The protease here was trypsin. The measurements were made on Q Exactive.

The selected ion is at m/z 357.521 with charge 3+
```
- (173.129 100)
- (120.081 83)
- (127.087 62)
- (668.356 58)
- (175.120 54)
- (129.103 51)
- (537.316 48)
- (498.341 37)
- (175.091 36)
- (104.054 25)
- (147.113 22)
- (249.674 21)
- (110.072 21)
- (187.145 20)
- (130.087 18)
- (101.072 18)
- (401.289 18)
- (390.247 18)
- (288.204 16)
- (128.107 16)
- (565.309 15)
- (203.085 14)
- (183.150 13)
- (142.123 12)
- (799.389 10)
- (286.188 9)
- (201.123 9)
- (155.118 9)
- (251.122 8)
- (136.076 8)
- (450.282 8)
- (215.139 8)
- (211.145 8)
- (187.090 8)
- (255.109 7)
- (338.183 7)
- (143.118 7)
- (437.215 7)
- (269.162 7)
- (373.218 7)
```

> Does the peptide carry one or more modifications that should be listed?
Negative.

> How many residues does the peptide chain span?
Its length is 9 residues.

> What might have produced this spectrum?
TVAMMFSKR (0.99)

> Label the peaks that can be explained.
imm(M) (104.05), imm(F) (120.08), a2 (173.13), int. AM-CO (175.09), y1 (175.12), b2 (201.12), int. AM (203.09), y4++ (269.16), y2-NH3 (286.19), y3-NH3 (373.22), y3 (390.25), y4 (537.32), y5 (668.36), y6 (799.39)

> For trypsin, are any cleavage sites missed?
1 missed, following K8.

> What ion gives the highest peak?
Assignment for m/z 173.129: a2, i.e. the first 2 residues (TV), charge 1+, minus CO.